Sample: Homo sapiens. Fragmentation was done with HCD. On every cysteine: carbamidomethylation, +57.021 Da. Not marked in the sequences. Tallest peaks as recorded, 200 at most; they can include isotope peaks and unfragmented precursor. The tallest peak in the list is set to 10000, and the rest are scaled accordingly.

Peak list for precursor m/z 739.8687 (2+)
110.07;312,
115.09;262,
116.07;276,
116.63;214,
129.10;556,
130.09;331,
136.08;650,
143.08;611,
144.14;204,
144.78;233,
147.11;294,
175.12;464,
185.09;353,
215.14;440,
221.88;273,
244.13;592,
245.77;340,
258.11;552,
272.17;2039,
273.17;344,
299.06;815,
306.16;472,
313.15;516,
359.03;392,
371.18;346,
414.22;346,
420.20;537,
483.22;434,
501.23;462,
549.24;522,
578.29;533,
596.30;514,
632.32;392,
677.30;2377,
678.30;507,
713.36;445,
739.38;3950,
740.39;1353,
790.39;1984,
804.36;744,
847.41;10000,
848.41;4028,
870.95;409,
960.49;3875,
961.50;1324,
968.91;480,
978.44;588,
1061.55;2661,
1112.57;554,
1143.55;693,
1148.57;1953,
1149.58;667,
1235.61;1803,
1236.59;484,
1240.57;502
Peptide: AATSSTLGLQENMR
Certainty: 99%
Modified residues: none | Monoisotopic mass: 1477.7195 Da | Precursor mass error: +2.3 ppm | Intensity explained: 65% | Protein match: P2X purinoceptor 1 (P2RX1, P51575) | Position in protein: 384-397 | Species: Homo sapiens | Neutral mass: 1477.723 Da
What each peak is: 115.09 = a2, 143.08 = b2, 175.12 = y1, 215.14 = internal-TL, 244.13 = b3, 258.11 = internal-QE, 306.16 = y2, 313.15 = b4-H2O, 420.20 = y3, 501.23 = b6-H2O, 549.24 = y4, 632.32 = b7, 677.30 = y5, 678.30 = y5 M+1, 790.39 = y6, 847.41 = y7, 848.41 = y7 M+1, 960.49 = y8, 961.50 = y8 M+1, 1061.55 = y9, 1148.57 = y10, 1149.58 = y10 M+1, 1235.61 = y11